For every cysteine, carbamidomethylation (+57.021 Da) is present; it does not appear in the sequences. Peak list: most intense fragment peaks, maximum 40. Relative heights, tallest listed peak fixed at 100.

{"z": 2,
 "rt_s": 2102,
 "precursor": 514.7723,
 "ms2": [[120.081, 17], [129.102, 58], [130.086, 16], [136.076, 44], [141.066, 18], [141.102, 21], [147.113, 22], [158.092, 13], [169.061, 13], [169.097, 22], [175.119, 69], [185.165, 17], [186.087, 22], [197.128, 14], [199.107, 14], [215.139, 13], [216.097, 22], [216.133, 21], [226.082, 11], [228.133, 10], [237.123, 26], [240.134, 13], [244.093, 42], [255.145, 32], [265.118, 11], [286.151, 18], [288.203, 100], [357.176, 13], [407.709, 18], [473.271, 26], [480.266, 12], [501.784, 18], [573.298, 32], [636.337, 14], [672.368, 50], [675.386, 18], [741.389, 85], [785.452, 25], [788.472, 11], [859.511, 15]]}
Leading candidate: NEIVSVPDR
Reliability: 98%
Mods: none | Calculated monoisotopic mass: 1027.5298 Da | Error: +0.2 ppm | Explained intensity: 27% | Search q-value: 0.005 | Measured neutral mass: 1027.530 Da
Peak assignments:
| m/z | ion |
|---|---|
| 158.092 | y1-NH3+ |
| 175.119 | y1+ |
| 216.097 | a2+ |
| 226.082 | b2-H2O+ |
| 244.093 | b2+ |
| 357.176 | b3+ |
| 573.298 | y5+ |
| 672.368 | y6+ |
| 785.452 | y7+ |

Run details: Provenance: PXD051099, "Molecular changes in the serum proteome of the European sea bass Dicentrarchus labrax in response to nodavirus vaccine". Sample origin: Dicentrarchus labrax. The sample: material: blood serum. Protein cleavage by trypsin. Instrument for these spectra: Orbitrap Exploris 480.